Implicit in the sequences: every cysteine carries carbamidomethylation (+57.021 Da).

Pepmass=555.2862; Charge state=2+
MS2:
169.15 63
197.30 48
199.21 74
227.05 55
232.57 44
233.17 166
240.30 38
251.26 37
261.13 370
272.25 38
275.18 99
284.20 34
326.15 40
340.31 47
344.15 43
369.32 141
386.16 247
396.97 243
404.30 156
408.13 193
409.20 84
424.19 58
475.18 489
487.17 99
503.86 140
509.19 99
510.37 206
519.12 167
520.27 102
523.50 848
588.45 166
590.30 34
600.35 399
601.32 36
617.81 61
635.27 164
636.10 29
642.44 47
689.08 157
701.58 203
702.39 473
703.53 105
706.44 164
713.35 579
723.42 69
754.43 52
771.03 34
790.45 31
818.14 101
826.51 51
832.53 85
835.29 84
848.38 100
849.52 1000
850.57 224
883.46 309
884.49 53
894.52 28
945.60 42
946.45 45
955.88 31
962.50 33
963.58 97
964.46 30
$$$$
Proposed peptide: M[Oxidation]LFNLAEQK [99%]
PTMs: oxidation on M1
Theoretical neutral mass: 1108.5587 Da
Precursor mass error: -0.8 ppm
Bond coverage: 8 of 8
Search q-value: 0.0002
Protein: Uncharacterized amino acid permease YtnA (ytnA, O34618)
Protein positions: 309-317
Organism: Bacillus subtilis
Residues whose order the peaks leave open: none
Assigned peaks:
  233.17 a2
  261.13 b2
  275.18 y2
  386.16 y3-H2O
  404.30 y3
  408.13 b3
  475.18 y4
  588.45 y5
  635.27 b5
  636.10 b5 isotope
  702.39 y6
  703.53 y6 isotope
  706.44 b6
  832.53 y7-NH3
  835.29 b7
  849.52 y7
  850.57 y7 isotope
  946.45 b8-NH3
  962.50 y8
  963.58 b8
  964.46 b8 isotope

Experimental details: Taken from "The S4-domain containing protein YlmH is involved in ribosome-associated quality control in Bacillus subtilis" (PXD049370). Organism(s): Bacillus subtilis subsp. subtilis str. 168. Protease used: trypsin. The spectra were recorded on Q Exactive Plus. Low-resolution MS/MS; allow 0.5 m/z on fragment masses.